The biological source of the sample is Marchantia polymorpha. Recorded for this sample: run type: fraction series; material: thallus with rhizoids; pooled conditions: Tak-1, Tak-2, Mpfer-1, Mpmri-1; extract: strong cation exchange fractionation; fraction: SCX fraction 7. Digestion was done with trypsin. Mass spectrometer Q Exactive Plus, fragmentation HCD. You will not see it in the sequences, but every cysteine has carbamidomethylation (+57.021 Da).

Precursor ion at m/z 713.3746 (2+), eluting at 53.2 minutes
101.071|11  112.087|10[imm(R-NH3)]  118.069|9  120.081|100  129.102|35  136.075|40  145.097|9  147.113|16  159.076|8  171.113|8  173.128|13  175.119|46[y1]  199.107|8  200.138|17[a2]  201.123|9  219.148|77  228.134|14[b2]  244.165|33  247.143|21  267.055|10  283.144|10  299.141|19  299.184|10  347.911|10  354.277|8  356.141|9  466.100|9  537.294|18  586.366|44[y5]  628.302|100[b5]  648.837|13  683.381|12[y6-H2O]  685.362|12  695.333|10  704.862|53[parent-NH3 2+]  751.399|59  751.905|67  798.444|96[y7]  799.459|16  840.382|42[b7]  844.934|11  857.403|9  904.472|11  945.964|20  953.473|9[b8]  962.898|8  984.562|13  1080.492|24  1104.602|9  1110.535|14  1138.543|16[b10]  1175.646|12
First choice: NIREDPDLANLR
Probability correct: 0.99
Modifications: none; Matched intensity: 36%; Bonds covered: 6 of 11; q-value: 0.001; Protein: Uncharacterized protein (AXG93_2278s1080, A0A176WG27); Protein positions: 284-295; Protein's organism: Marchantia polymorpha